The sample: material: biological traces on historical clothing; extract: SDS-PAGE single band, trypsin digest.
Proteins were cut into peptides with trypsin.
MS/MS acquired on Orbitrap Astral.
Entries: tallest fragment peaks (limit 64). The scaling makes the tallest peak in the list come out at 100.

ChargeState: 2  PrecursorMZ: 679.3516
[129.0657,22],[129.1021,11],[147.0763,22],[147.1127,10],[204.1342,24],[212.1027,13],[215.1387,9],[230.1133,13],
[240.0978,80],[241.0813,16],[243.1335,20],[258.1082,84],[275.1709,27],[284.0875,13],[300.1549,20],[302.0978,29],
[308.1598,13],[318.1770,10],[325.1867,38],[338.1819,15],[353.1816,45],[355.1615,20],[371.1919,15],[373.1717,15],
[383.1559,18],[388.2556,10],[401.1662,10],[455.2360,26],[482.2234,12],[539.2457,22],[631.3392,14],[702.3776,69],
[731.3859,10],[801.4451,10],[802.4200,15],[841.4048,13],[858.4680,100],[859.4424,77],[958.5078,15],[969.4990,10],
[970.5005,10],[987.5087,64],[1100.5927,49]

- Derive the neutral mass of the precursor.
  With 1.00728 as the proton mass, (m/z − 1.00728) × 2 = 1356.689 Da.

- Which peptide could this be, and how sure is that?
  EQIEGVAENLAGK, near certain

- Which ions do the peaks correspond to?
  - 129.0657: int. AG
- 129.1021: y1-H2O
- 147.1127: y1
- 204.1342: y2
- 215.1387: int. IE-CO
- 230.1133: a2
- 240.0978: b2-H2O
- 241.0813: b2-NH3
- 243.1335: int. IE
- 258.1082: b2
- 275.1709: y3
- 300.1549: int. IEG
- 353.1816: b3-H2O
- 371.1919: b3
- 388.2556: y4
- 482.2234: b4-H2O
- 539.2457: b5-H2O
- 631.3392: y6
- 702.3776: y7
- 801.4451: y8
- 858.4680: y9
- 969.4990: y10-H2O
- 970.5005: y10-H2O isotope
- 987.5087: y10
- 1100.5927: y11